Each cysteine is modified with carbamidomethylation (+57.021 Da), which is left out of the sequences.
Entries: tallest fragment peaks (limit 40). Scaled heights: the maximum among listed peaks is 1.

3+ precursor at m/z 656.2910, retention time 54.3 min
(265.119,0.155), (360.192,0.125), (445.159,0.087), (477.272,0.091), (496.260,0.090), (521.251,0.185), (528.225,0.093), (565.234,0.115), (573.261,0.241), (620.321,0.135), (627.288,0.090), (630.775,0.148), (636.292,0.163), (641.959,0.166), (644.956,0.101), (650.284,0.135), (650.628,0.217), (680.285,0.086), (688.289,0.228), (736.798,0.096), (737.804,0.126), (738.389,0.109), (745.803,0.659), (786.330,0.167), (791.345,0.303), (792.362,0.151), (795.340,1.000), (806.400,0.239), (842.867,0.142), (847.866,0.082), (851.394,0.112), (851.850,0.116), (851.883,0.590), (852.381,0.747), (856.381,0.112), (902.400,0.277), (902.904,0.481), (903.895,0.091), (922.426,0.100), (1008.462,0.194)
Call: YTIVDDN(deam)HSDWVSCVR - 99%
Modified residues: deamidation on N7; Molecular formula: C84H123N23O30S; Theoretical neutral mass: 1965.8527 Da; Precursor mass error: -0.8 ppm; Intensity explained: 72%; Bonds covered: 11 of 15; Neutral mass: 1965.851 Da; Stretches of unproven order: S9-D10, S13-R16
Assignments: 795.340 -> y13++, 852.381 -> y14++ isotope, 745.803 -> y12++, 851.883 -> y14++, 902.904 -> y15++ isotope, 902.400 -> y15++, 573.261 -> y9++, 806.400 -> y6, 688.289 -> y11++, 1008.462 -> y8, 521.251 -> y4, 786.330 -> y13-H2O++, 265.119 -> b2, 630.775 -> y10++, 842.867 -> y14-H2O++, 620.321 -> y5, 650.284 -> parent-H2O+++, 360.192 -> b3-H2O, 736.798 -> y12-H2O++, 477.272 -> b4, 445.159 -> internal VDDN(deam)

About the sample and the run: The biological source of the sample is Adineta vaga. Sample details: material: whole animal soluble protein extract. Protein digestion was performed with trypsin. The data come from timsTOF Pro.